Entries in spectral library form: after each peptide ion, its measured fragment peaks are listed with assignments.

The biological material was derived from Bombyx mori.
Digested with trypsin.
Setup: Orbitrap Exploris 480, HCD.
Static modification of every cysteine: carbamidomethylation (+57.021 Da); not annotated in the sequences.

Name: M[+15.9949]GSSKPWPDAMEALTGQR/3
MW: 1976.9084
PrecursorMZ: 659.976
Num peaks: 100
157.134 9
158.093 10 y1-NH3
159.093 21 imm W
169.135 7
173.130 6
175.090 7
175.119 43 y1
177.070 10 a2
183.150 9
185.092 11 internal PD-CO
186.089 6 internal GQ
197.128 11
199.181 18
200.103 8
201.124 8
205.065 33 b2
207.113 10
211.144 8
213.087 39 internal PD
216.100 7
216.134 8 internal SK
227.176 9
233.098 7 internal ME-CO
235.112 6
235.144 47
242.151 9
244.096 9
244.166 26
249.163 6
256.148 18
261.090 13 internal ME
263.139 22
283.144 7
284.135 36
292.098 7 b3
326.143 8
332.125 8
343.175 6 y3-NH3
349.685 11
357.176 9
358.678 7
360.199 35 y3
363.685 7
369.217 7
407.231 10
444.222 12 y4-NH3
461.248 77 y4
468.298 7
469.722 10
470.264 7
496.216 8
501.721 11 b9++
502.235 8
505.243 15
523.241 14
523.757 7
528.241 6 b10-H2O++
537.239 18 b10++
538.256 6
544.213 7 internal PDAME
554.302 6
574.333 62 y5
583.348 7
594.791 8 y11++
635.305 6
637.824 7
643.356 6
645.370 100 y6
648.354 8
652.341 17
701.369 6
716.342 33
726.353 10
756.405 13 y7-H2O
766.382 11
774.412 100 y7
790.353 24 b7
798.373 6
830.384 16
852.470 6
880.481 9
905.454 45 y8
910.508 7
916.463 12
934.495 6
941.434 7
958.451 12
976.492 33 y9
979.541 10
987.498 15
1002.464 6
1009.470 8
1010.504 6
1058.532 29
1073.482 19 b10
1091.521 25 y10
1188.572 40 y11
1221.607 8
1471.704 10 y13
1472.742 7
Estimated confidence: 0.99